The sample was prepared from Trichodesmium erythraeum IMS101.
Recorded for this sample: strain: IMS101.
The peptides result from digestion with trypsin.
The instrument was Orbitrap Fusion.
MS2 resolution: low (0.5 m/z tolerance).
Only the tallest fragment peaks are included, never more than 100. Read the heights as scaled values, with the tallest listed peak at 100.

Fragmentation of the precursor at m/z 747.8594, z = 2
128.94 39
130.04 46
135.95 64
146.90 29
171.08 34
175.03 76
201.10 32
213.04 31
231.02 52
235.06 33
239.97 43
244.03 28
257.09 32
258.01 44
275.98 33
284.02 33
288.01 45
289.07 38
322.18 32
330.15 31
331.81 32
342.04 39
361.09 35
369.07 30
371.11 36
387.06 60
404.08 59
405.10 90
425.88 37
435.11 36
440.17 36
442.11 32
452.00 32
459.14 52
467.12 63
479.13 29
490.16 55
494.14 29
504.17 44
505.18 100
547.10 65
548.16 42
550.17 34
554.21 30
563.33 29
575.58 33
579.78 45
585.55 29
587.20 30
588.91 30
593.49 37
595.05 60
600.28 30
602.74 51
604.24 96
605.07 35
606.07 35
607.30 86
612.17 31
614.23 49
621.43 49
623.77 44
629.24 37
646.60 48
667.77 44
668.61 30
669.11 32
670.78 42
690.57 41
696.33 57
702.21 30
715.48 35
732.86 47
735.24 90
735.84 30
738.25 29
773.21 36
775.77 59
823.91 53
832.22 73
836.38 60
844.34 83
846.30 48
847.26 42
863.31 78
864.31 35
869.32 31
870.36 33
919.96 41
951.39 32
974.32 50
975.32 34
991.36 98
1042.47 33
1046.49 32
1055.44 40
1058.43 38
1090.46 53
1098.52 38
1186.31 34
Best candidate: SSTEVQQMVTDAAK
Estimated probability: 0.99
Not ruled out: -
Modifications: none | Monoisotopic mass: 1493.7032 Da | Intensity explained: 23% | Cleavages seen: 9 of 13 | Taxon: Trichodesmium erythraeum | Precursor neutral mass: 1493.704 Da
Annotation: 505.18 = y_5; 991.36 = y_9; 604.24 = y_6; 735.24 = y_7; 405.10 = b_4; 863.31 = y_8; 175.03 = b_2; 404.08 = y_4; 1090.46 = y_10; 614.23 = b_6-H2O; 258.01 = b_3-H2O; 504.17 = b_5; 864.31 = y_8 M+1; 605.07 = y_6 M+1; 275.98 = b_3; 587.20 = y_6-NH3; 146.90 = a_2 or y_1